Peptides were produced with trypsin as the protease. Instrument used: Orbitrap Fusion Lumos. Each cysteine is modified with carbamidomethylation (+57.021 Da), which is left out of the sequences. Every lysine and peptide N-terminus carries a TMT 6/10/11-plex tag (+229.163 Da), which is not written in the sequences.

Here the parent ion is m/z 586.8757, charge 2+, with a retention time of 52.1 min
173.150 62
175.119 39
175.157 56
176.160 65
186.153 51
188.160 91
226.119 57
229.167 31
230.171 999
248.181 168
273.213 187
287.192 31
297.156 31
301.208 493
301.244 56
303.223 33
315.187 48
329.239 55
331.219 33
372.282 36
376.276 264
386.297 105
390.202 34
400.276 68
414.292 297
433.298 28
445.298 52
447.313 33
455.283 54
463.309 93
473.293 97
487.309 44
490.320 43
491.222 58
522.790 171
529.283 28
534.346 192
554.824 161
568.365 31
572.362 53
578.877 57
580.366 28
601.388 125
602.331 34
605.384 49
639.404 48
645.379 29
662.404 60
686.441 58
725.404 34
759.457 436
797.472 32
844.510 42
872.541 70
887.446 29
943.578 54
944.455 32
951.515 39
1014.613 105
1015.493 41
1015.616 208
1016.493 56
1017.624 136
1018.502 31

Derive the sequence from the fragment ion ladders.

In neutral form, the 2+ precursor at m/z 586.8757 has a mass of 1171.737 Da.

Series: y; read from: C-terminus; start: water plus a proton (19.018):
y1 376.276: +357.258 = K(+229.16)
y2 463.309: +87.033 = S
y3 534.346: +71.037 = A
y4 662.404: +128.058 = Q
y5 759.457: +97.053 = P
y6 872.541: +113.084 = L/I
MH+ exceeds the last y ion by 300.20, corresponding to A with the terminal +229.16

For the b series, read from the N-terminus and start from a proton (1.007):
b1 301.208: +300.201 = A with the terminal +229.16
b2 414.292: +113.084 = L/I
b4 639.404: +225.112 = a gap that may be P + Q (this step gives no order)
b6 797.472: +158.068 = a gap that may be A + S, or G + T (this step gives no order)
Subtract the last b ion from the whole peptide (MH+, less water): 357.26 = K(+229.16)

This spectrum was matched to ALPQASK, which has a computed mass of 1171.733 Da. The steps do not tell L from I, so the letters chosen there are not shown by the ladders.

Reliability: 0.99
Fragment ions:
m/z 230.17: intact tag
m/z 301.21: b1
m/z 759.46: y5
m/z 414.29: b2
m/z 376.28: y1
m/z 534.35: y3
m/z 273.21: a1
m/z 386.30: a2
m/z 463.31: y2
m/z 872.54: y6
m/z 662.40: y4
m/z 445.30: y2-H2O
m/z 639.40: b4
m/z 797.47: b6
m/z 297.16: internal PQA
m/z 645.38: y4-NH3